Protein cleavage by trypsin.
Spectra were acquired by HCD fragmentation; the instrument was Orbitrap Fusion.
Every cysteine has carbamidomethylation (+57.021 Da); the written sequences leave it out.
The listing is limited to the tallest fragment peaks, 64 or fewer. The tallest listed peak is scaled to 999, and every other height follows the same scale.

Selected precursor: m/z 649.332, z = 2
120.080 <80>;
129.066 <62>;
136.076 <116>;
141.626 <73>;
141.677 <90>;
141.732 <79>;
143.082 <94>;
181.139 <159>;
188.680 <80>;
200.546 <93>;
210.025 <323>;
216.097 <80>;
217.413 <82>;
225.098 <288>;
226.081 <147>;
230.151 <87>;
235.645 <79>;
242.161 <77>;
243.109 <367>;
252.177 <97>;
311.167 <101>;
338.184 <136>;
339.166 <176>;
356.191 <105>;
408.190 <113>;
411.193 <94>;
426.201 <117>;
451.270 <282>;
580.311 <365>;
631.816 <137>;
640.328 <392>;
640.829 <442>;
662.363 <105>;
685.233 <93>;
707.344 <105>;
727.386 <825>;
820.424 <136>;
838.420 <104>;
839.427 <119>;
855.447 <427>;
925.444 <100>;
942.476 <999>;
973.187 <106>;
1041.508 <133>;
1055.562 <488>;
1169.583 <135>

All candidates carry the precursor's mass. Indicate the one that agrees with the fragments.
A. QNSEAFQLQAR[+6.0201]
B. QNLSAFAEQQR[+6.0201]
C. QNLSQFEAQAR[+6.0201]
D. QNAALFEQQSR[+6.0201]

The answer is C, QNLSQFEAQAR[+6.0201].

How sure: high
Explained peaks: 181.14 y1 +R[+6.0201], 252.18 y2 +A, 451.27 y4 +AQ, 580.31 y5 +E, 727.39 y6 +F, 855.45 y7 +Q, 942.48 y8 +S, 1055.56 y9 +L, 1169.58 y10 +N, 243.11 b2 +QN, 356.19 b3 +L, 838.42 y7-NH3, 925.44 y8-NH3, 225.10 b2-H2O, 226.08 b2-NH3, 338.18 b3-H2O, 339.17 b3-NH3, 426.20 b4-NH3, 640.33 precursor-H2O²⁺, 640.83 precursor-NH3²⁺, 216.10 internal SQ, 120.08 imm(F)